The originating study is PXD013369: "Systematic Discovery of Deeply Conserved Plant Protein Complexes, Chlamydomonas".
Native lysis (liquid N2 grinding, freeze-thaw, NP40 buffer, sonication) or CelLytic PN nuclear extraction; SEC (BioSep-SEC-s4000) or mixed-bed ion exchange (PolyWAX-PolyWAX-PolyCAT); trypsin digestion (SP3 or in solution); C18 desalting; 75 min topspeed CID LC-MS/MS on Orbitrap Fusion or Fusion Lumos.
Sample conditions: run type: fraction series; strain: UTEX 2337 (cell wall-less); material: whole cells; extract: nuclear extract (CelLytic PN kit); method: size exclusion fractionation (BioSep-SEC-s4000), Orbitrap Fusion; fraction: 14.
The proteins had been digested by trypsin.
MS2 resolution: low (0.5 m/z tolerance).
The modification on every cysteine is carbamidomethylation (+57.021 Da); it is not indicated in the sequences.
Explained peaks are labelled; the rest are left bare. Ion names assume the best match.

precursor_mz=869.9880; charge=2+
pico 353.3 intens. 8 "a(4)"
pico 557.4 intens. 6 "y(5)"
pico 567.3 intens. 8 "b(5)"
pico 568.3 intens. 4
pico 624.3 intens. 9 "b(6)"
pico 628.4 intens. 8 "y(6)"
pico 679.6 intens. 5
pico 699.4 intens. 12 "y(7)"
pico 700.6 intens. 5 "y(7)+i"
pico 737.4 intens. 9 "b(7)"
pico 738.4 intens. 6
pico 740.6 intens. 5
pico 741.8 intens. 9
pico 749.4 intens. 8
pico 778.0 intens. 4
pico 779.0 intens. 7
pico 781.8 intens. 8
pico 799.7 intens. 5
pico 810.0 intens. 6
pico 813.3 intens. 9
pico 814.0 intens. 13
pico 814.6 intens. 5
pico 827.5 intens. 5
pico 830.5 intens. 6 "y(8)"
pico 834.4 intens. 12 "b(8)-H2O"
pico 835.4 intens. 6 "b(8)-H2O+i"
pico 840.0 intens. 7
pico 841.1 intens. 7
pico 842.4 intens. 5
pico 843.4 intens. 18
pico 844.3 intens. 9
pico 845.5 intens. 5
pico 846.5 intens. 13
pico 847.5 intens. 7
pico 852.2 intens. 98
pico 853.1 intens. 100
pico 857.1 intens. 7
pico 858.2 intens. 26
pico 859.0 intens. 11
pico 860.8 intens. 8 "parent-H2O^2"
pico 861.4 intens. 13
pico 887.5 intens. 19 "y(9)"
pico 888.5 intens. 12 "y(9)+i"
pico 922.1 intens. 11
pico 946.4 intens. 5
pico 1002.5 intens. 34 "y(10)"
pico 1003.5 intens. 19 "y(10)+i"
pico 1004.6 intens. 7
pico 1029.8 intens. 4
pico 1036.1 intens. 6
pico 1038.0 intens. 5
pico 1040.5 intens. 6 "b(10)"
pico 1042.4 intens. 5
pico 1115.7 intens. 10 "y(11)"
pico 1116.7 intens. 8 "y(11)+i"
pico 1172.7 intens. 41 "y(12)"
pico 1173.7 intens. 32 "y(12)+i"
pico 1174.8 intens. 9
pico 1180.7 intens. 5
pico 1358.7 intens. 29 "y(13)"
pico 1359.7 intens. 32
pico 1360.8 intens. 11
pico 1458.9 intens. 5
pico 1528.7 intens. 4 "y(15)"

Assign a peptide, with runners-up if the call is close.
IPAVWGIDGMAAAVVLR (secure)

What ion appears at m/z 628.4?
Peak m/z 628.4 -> y(6): the last 6 residues (AAVVLR), charge 1+.

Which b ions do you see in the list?
b5, b6, b7 and b10.